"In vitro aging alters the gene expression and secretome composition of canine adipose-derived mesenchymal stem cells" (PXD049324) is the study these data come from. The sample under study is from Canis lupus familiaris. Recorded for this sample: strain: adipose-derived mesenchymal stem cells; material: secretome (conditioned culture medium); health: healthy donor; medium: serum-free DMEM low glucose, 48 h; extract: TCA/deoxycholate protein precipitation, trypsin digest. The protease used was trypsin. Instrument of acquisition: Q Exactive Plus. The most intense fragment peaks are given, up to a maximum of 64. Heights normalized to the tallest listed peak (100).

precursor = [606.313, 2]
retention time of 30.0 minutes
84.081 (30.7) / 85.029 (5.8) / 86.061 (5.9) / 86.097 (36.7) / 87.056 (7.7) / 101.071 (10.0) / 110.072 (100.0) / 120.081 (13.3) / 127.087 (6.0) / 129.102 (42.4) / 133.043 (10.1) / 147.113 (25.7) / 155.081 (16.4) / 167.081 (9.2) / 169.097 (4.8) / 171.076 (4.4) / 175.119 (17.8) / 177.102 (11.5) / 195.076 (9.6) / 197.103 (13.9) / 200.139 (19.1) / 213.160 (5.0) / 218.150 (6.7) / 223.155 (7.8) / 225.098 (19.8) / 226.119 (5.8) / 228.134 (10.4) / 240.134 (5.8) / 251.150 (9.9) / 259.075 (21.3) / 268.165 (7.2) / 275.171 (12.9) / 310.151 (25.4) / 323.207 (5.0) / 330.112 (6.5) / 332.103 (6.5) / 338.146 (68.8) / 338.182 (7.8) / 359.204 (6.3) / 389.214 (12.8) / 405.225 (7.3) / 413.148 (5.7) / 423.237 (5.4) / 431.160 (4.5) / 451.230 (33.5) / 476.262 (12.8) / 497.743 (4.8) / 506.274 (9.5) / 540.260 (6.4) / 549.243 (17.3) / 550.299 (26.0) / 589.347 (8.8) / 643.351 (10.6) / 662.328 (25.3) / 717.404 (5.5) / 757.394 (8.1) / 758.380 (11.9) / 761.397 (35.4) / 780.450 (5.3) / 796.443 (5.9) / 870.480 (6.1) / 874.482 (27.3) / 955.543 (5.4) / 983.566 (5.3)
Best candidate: (+42.01)-ASHLVLC(+57.02)NGAK
Conf.: high, 99%
Mods: acetylation on the N-terminus and carbamidomethylation on C7
Formula: C51H86N16O16S
Cleavages seen: 9 of 10
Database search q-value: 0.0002
Observed mass: 1210.611 Da
Order not fixed by the main ion series: A1-S2
Ions assigned:
84.081 (30.7) (imm K-NH3) / 85.029 (5.8) (?) / 86.061 (5.9) (a1) / 86.097 (36.7) (imm L/I) / 87.056 (7.7) (imm N) / 101.071 (10.0) (?) / 110.072 (100.0) (imm H) / 120.081 (13.3) (?) / 127.087 (6.0) (?) / 129.102 (42.4) (y1-H2O) / 133.043 (10.1) (imm C(cam)) / 147.113 (25.7) (y1) / 155.081 (16.4) (?) / 167.081 (9.2) (?) / 169.097 (4.8) (?) / 171.076 (4.4) (?) / 175.119 (17.8) (?) / 177.102 (11.5) (?) / 195.076 (9.6) (?) / 197.103 (13.9) (internal-SH-CO) / 200.139 (19.1) (y2-H2O) / 213.160 (5.0) (internal-LV) / 218.150 (6.7) (y2) / 223.155 (7.8) (internal-HL-CO) / 225.098 (19.8) (internal-SH) / 226.119 (5.8) (?) / 228.134 (10.4) (?) / 240.134 (5.8) (?) / 251.150 (9.9) (internal-HL) / 259.075 (21.3) (?) / 268.165 (7.2) (?) / 275.171 (12.9) (y3) / 310.151 (25.4) (a3) / 323.207 (5.0) (?) / 330.112 (6.5) (?) / 332.103 (6.5) (internal-C(+57.02)NG) / 338.146 (68.8) (b3) / 338.182 (7.8) (internal-SHL) / 359.204 (6.3) (?) / 389.214 (12.8) (y4) / 405.225 (7.3) (?) / 413.148 (5.7) (?) / 423.237 (5.4) (a4) / 431.160 (4.5) (?) / 451.230 (33.5) (b4) / 476.262 (12.8) (?) / 497.743 (4.8) (b9++) / 506.274 (9.5) (y9++) / 540.260 (6.4) (?) / 549.243 (17.3) (y5) / 550.299 (26.0) (b5) / 589.347 (8.8) (?) / 643.351 (10.6) (?) / 662.328 (25.3) (y6) / 717.404 (5.5) (?) / 757.394 (8.1) (?) / 758.380 (11.9) (?) / 761.397 (35.4) (y7) / 780.450 (5.3) (?) / 796.443 (5.9) (?) / 870.480 (6.1) (?) / 874.482 (27.3) (y8) / 955.543 (5.4) (?) / 983.566 (5.3) (?)